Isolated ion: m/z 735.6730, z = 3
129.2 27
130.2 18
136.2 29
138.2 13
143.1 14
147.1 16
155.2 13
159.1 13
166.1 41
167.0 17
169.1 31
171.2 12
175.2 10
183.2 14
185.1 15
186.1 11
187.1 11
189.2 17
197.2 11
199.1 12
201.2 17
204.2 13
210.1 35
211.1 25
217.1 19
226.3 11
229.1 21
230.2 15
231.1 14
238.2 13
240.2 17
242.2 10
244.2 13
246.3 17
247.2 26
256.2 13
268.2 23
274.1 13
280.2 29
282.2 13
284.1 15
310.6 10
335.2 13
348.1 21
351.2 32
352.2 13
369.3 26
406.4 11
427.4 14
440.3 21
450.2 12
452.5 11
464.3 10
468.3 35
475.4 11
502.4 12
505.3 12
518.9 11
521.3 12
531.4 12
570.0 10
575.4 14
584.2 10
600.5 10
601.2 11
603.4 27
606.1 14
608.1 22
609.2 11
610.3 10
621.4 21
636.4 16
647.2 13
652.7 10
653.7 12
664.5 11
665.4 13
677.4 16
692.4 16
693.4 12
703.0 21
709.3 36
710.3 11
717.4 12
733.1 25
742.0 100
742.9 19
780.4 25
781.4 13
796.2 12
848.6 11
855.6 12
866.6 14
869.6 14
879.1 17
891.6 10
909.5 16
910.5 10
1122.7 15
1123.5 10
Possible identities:
1. EAPAVPSAPPSYEEATSGEGMK (prob. 0.98)
Mass error: +1.3 ppm
Intensity explained: 27%
Cleavages seen: 13 of 21
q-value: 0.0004
Protein: Protein lifeguard 2 (FAIM2, Q9BWQ8)
Protein positions: 27-48
Organism: Homo sapiens
What each peak is: 136.2 Y immonium | 147.1 y1 | 201.2 b2 | 335.2 y3 | 351.2 b4-H2O | 369.3 b4 | 464.3 y4 | 468.3 b5 | 521.3 y5 | 601.2 y11^2+ | 608.1 y6 | 609.2 y6 isotope | 709.3 y7 | 710.3 y7 isotope | 742.0 y14^2+ | 780.4 y8 | 781.4 y8 isotope | 869.6 y17^2+ | 909.5 y9 | 910.5 y9 isotope

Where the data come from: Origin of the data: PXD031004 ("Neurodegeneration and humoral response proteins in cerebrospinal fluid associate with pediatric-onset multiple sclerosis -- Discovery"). Organism of origin: Homo sapiens. The sample: material: cerebrospinal fluid; time: first demyelinating attack. The protease used was trypsin. MS instrument: Orbitrap Fusion. MS2 resolution: low (0.5 m/z tolerance).